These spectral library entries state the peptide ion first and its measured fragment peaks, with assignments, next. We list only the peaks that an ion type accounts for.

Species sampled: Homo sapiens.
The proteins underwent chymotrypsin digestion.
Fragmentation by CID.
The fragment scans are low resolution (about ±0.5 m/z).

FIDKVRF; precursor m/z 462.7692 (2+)
233.2=43 <a2>
261.2=10 <b2>
275.3=2 <y4^2>
322.2=6 <y2>
332.8=12 <y5^2>
376.2=7 <b3>
380.3=13 <b6^2 or y6-H2O^2>
389.4=46 <y6^2>
421.3=15 <y3>
422.3=2 <y3 iso1>
454.0=7 <parent-H2O^2>
504.3=1 <b4>
549.4=22 <y4>
550.4=4 <y4 iso1>
603.4=2 <b5>
647.4=3 <y5-NH3>
664.4=100 <y5>
665.4=22 <y5 iso1>
777.4=5 <y6>
778.4=1 <y6 iso1>
Certainty: 0.99

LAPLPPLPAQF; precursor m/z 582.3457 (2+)
282.1=7 <b3>
367.2=16 <a4>
395.2=45 <b4>
396.2=5 <b4 iso1>
462.2=41 <y4>
463.3=8 <y4 iso1>
492.3=6 <b5>
493.3=3 <b5 iso1>
573.2=12 <parent-H2O^2>
672.4=8 <y6>
702.4=45 <b7>
703.5=10 <b7 iso1>
769.4=100 <y7>
770.4=26 <y7 iso1>
998.6=6 <b10>
Certainty: 0.99